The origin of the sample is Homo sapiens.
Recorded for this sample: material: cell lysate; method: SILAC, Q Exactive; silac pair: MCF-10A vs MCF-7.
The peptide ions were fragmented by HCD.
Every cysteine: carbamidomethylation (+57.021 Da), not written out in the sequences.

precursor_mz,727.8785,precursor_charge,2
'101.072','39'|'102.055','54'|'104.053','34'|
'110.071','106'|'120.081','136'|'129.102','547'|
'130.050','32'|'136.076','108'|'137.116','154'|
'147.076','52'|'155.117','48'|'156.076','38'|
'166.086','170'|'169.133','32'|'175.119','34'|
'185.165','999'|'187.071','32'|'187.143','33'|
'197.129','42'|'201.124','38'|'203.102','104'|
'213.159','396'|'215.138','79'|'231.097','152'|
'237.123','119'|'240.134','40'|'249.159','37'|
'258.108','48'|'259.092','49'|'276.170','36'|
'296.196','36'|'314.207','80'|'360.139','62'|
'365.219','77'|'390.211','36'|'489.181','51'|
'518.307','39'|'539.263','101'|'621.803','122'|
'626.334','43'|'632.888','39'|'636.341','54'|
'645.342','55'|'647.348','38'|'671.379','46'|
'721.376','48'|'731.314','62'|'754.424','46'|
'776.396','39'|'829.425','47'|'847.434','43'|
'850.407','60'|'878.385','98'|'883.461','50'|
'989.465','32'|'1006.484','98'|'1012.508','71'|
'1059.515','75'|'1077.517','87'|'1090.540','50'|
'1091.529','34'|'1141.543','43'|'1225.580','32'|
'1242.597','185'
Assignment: VITEEEKNFKAF, probability 99%
Formula: C67H103N15O21
Theoretical neutral mass: 1453.7453 Da
Precursor mass error: -2.0 ppm
Backbone bonds with an ion: 9 of 11
Precursor neutral mass: 1453.742 Da
Matched peaks: 102.055: Imm-E, 120.081: Imm-F, 166.086: y1, 185.165: a2, 187.143: internal IT-CO, 197.129: internal IT-H2O, 203.102: internal TE-CO, 213.159: b2, 215.138: internal IT, 231.097: internal TE, 237.123: y2, 259.092: internal EE, 276.170: internal FK, 296.196: b3-H2O, 314.207: b3, 360.139: internal TEE, 365.219: y3, 390.211: internal KNF, 489.181: internal TEEE, 518.307: internal KNFK, 621.803: y10²⁺, 626.334: y5, 636.341: b11-H2O²⁺, 645.342: b11²⁺, 754.424: y6, 829.425: b7, 883.461: y7, 1012.508: y8, 1090.540: b9, 1141.543: y9, 1225.580: y10-NH3, 1242.597: y10